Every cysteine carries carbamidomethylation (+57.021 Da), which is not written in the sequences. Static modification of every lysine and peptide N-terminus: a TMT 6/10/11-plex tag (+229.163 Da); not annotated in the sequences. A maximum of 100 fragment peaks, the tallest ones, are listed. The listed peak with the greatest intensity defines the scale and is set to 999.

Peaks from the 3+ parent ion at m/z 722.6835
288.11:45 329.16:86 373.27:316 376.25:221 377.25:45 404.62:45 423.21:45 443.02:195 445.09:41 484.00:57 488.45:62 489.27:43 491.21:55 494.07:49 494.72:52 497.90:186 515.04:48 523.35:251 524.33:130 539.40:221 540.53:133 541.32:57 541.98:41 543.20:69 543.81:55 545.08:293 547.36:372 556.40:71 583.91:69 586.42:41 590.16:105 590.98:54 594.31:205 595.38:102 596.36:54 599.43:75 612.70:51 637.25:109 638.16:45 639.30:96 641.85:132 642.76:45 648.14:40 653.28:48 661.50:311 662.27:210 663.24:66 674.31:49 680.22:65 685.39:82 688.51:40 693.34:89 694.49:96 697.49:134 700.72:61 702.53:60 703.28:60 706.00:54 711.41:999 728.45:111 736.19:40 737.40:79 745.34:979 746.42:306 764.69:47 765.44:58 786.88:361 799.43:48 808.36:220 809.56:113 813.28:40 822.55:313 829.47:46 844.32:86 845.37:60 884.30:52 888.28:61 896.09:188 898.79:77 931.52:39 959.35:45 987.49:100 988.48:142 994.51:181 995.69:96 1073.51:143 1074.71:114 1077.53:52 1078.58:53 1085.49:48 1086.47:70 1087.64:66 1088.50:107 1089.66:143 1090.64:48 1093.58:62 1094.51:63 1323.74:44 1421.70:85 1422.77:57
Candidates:
1. GDMQFWVNDVPCAELR (near certain)
Modified residues: only the fixed ones
Calculated monoisotopic mass: 2165.0237 Da
Precursor error: +2.3 ppm
Share of listed intensity explained: 39%
Protein: SPRY domain-containing protein (PAPYR_3479, A0ABQ8UUN5)
Residues: 144-159
Organism: Paratrimastix pyriformis
Neutral mass: 2165.029 Da
Annotated peaks:
- y6(2+), 373.27
- b6(2+), 497.90
- b7(2+), 547.36
- b4 or b9(2+), 661.50
- b10(2+), 711.41
- y6, 745.34
- y6 isotope, 746.42
- b5, 808.36
- y7, 844.32
- y7 isotope, 845.37
- b15-18(2+), 987.49
- b6, 994.51
- b6 isotope, 995.69
- y9, 1073.51
- y9 isotope, 1074.71
- b7, 1093.58
- b10, 1421.70
- b10 isotope, 1422.77

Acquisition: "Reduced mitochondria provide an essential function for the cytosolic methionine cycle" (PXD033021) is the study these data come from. Species sampled: Paratrimastix pyriformis. Sample conditions: material: cells; tmt channels: differential centrifugation subcellular fractions (LOPIT). Proteolysis was carried out with trypsin. Instrument used: Orbitrap Fusion. Fragmentation used: CID. MS2 resolution: low (0.5 m/z tolerance).